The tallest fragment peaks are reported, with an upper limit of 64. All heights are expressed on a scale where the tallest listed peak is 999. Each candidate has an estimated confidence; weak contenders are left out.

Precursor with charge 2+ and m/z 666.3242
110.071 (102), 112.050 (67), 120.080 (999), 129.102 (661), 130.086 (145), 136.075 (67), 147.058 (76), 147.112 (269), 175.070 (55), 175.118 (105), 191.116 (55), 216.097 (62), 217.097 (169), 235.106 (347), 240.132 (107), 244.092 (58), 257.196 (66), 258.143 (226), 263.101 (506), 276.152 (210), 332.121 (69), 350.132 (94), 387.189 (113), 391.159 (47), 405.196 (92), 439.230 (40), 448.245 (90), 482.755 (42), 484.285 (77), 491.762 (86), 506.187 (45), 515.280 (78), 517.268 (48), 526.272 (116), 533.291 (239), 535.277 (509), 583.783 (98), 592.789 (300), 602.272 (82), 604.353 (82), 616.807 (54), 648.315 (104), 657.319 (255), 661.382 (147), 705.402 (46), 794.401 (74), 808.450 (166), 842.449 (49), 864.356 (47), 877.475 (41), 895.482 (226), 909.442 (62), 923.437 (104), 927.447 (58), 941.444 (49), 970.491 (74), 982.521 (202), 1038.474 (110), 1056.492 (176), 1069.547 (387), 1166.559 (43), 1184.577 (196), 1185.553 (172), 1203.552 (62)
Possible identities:
1) FDSSSFKKEEK [0.99]
Mass error: -5.0 ppm | Explained intensity: 78% | Bond coverage: 10 of 10 | Neutral mass: 1330.634 Da | Stretches of unproven order: none
Peak assignments:
110.071 102 unassigned
112.050 67 unassigned
120.080 999 F immonium
129.102 661 y1-H2O
130.086 145 y1-NH3
136.075 67 unassigned
147.058 76 unassigned
147.112 269 y1
175.070 55 int. SS
175.118 105 unassigned
191.116 55 unassigned
216.097 62 unassigned
217.097 169 unassigned
235.106 347 a2
240.132 107 unassigned
244.092 58 unassigned
257.196 66 int. KK
258.143 226 y2-H2O
263.101 506 b2
276.152 210 y2
332.121 69 b3-H2O
350.132 94 b3
387.189 113 y3-H2O
391.159 47 unassigned
405.196 92 y3
439.230 40 unassigned
448.245 90 y7^2
482.755 42 y8-H2O^2
484.285 77 unassigned
491.762 86 y8^2
506.187 45 b5-H2O
515.280 78 y4-H2O
517.268 48 unassigned
526.272 116 y9-H2O^2
533.291 239 y4
535.277 509 y9^2
583.783 98 y10-H2O^2
592.789 300 y10^2
602.272 82 unassigned
604.353 82 unassigned
616.807 54 unassigned
648.315 104 unassigned
657.319 255 prec-H2O^2
661.382 147 y5
705.402 46 unassigned
794.401 74 unassigned
808.450 166 y6
842.449 49 unassigned
864.356 47 unassigned
877.475 41 y7-H2O
895.482 226 y7
909.442 62 b8-H2O
923.437 104 unassigned
927.447 58 b8
941.444 49 unassigned
970.491 74 unassigned
982.521 202 y8
1038.474 110 b9-H2O
1056.492 176 b9
1069.547 387 y9
1166.559 43 y10-H2O
1184.577 196 y10
1185.553 172 unassigned
1203.552 62 unassigned

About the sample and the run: Enzyme: trypsin. Setup: Orbitrap Exploris 480, HCD.